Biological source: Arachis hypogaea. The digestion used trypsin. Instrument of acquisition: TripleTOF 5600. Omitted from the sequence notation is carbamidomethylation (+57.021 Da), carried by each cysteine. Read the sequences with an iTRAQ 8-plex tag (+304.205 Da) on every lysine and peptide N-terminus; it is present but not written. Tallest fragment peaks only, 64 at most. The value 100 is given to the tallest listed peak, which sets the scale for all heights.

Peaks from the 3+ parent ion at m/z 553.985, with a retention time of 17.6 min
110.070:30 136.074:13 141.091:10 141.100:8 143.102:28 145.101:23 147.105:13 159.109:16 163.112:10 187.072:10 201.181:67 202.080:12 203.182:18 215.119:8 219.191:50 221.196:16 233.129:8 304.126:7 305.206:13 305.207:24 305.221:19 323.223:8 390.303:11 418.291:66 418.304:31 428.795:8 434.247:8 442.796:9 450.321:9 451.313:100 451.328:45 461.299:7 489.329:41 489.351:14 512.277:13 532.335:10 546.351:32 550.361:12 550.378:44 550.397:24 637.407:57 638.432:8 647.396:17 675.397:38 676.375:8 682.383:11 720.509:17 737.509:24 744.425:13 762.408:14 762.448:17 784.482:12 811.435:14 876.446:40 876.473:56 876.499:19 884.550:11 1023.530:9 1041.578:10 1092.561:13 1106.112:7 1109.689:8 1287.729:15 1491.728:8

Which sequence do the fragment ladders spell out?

From precursor m/z 553.985 and charge 3+, the neutral mass comes to 1658.933 Da.

From the C-terminus, the y series, with water plus one proton (19.018) as its origin:
y1 451.313: +432.295 = K(+304.21)
y2 550.378: +99.065 = V
y3 637.407: +87.029 = S
y4 784.482: +147.075 = F
From the last y ion to the whole peptide (MH+): 875.46 = a gap, left open

Reading the b ions from the N-terminus, with a proton (1.007) as the start:
b1 418.291: +417.284 = L/I with the terminal +304.21
b2 489.329: +71.038 = A
b3 546.351: +57.022 = G
b4 675.397: +129.046 = E
b6 876.473: +201.076 = possibly N + S (order not shown)
b7 1023.530: +147.057 = F
Between the last b ion and the whole peptide (MH+ - H2O): 618.40 = a gap, left open

Partial sequence: LAGE[201.076]FSVK. Leu and Ile weigh the same, so both are written L.

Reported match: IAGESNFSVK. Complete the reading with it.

SN weighs 201.075, for the gap of 201.076.
The peptide's calculated mass is 1658.945 Da.

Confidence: 0.99
Peak annotations: 305.21 -> tag ion, 390.30 -> a1+, 418.29 -> b1+, 451.31 -> y1+, 489.33 -> b2+, 546.35 -> b3+, 550.38 -> y2+, 637.41 -> y3+, 647.40 -> a4+, 675.40 -> b4+, 744.43 -> b5-H2O+, 762.41 -> b5+, 784.48 -> y4+, 876.47 -> b6+, 1023.53 -> b7+, 1092.56 -> b8-H2O+